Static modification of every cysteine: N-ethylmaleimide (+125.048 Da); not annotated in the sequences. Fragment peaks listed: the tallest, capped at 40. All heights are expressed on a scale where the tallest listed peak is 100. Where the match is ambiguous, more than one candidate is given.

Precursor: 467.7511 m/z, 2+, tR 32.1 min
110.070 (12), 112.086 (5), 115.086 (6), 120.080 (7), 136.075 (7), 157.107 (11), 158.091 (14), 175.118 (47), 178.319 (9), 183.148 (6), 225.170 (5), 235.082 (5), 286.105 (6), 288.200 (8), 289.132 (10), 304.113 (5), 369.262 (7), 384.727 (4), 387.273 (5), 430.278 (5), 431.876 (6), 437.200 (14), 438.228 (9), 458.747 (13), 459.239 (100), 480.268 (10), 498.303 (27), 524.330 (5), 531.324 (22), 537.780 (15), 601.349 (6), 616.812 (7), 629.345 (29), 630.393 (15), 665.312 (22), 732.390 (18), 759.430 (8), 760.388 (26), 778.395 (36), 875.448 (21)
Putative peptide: RLVEMMR
Estimated confidence: 0.99
PTMs: none
Chemical formula: C38H71N13O10S2
Theoretical neutral mass: 933.4888 Da
Bonds covered: 6 of 6
Neutral mass: 933.488 Da
Order not shown by the fragments: none
Peaks accounted for:
mz,ion
112.086,R-NH3 immonium
157.107,y1-H2O
158.091,y1-NH3
175.118,y1
289.132,y2-NH3
369.262,b3
437.200,y3
458.747,prec-H2O^2+
459.239,prec-NH3^2+
498.303,b4
601.349,a5
629.345,b5
665.312,y5
732.390,a6
760.388,b6
778.395,y6

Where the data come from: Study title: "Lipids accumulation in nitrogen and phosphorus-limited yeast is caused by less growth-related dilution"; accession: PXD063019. Species listed for the study: Yarrowia lipolytica and Rhodotorula toruloides. Digestion was done with trypsin. Fragmentation | HCD.